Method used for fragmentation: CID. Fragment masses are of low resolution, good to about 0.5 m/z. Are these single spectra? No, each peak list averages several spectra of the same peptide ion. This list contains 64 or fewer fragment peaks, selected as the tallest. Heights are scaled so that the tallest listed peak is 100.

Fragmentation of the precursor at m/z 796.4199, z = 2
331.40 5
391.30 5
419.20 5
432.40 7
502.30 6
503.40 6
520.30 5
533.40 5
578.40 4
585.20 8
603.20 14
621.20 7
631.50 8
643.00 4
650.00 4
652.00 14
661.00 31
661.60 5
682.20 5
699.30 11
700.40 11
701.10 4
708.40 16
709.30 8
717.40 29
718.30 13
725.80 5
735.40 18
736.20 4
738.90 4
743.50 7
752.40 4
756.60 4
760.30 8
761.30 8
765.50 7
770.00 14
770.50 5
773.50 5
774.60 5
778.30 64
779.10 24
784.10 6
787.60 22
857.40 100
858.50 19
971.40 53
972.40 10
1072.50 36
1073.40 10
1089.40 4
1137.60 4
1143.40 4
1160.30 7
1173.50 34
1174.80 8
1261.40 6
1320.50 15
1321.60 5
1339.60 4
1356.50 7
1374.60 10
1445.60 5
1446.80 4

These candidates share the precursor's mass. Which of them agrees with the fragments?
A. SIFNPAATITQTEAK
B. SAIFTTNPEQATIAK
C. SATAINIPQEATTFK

Answer: B

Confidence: very high
Fragment assignments: 857.40 (y8), 971.40 (y9), 1072.50 (y10), 1173.50 (y11), 661.00 (y12 2+), 717.40 (y13 2+ or b7-H2O), 787.60 (precursor-H2O 2+), 858.50 (y8 13C), 735.40 (b7), 708.40 (y13-H2O 2+), 1320.50 (y12), 652.00 (y12-H2O 2+), 603.20 (b6-H2O), 1073.40 (y10 13C), 972.40 (y9 13C), 1374.60 (b13), 760.30 (y7), 621.20 (b6), 1356.50 (b13-H2O), 502.30 (b5-H2O), 1261.40 (b12), 520.30 (b5), 1445.60 (b14), 419.20 (b4), 391.30 (a4), 1321.60 (y12 13C), 1089.40 (b10), 1143.40 (b11-NH3)